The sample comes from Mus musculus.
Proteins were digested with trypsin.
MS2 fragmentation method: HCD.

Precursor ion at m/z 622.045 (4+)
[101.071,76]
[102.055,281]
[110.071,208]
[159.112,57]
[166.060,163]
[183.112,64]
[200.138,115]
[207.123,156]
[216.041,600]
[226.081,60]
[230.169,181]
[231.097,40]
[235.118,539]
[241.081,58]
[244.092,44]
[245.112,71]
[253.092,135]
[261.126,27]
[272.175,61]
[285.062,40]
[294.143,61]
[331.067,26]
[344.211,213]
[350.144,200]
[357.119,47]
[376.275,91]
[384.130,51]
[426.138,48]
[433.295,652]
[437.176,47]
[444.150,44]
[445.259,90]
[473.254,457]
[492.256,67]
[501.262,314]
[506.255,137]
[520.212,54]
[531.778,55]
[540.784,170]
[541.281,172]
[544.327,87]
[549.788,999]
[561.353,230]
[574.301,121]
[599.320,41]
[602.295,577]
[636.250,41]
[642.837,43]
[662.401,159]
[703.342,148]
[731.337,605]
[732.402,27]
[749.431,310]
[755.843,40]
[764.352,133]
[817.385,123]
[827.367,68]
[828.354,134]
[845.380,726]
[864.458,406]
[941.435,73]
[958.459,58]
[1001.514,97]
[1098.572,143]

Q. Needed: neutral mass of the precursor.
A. The m/z less the proton mass (1.00728), all multiplied by 4, is 2484.151 Da.

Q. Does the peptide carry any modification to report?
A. Yes, as follows: a TMT 6/10/11-plex tag on the N-terminus, phosphorylation on Y7 and a TMT 6/10/11-plex tag on K17.

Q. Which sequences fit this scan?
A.
1. (tmt)-NEEENIY(ph)SVPHDSTQGK(tmt), firm, 98%

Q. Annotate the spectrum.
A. 101.071: imm(Q); 102.055: imm(E); 110.071: imm(H); 207.123: int PH-CO; 216.041: imm(Y(ph)); 226.081: int EN-H2O; 230.169: whole tag; 235.118: int PH; 244.092: int EN; 253.092: int HD; 331.067: int Y(ph)S; 344.211: b(1); 350.144: int PHD; 357.119: int IY(ph); 376.275: y(1); 426.138: int IY(ph)S-H2O; 433.295: y(2); 437.176: int PHDS; 444.150: int IY(ph)S; 445.259: a(2); 473.254: b(2); 492.256: y(7)-H2O²⁺; 501.262: y(7)²⁺; 540.784: y(8)-H2O²⁺; 541.281: y(8)-H2O²⁺ iso1; 544.327: y(3)-NH3; 549.788: y(8)²⁺; 561.353: y(3); 574.301: a(3); 599.320: y(9)²⁺; 602.295: b(3); 642.837: y(10)²⁺; 662.401: y(4); 703.342: a(4); 731.337: b(4); 732.402: y(5)-NH3; 749.431: y(5); 755.843: y(11)-NH3²⁺; 764.352: y(11)²⁺; 817.385: a(5); 827.367: b(5)-H2O; 828.354: b(5)-NH3; 845.380: b(5); 864.458: y(6); 941.435: b(6)-NH3; 958.459: b(6); 1001.514: y(7); 1098.572: y(8)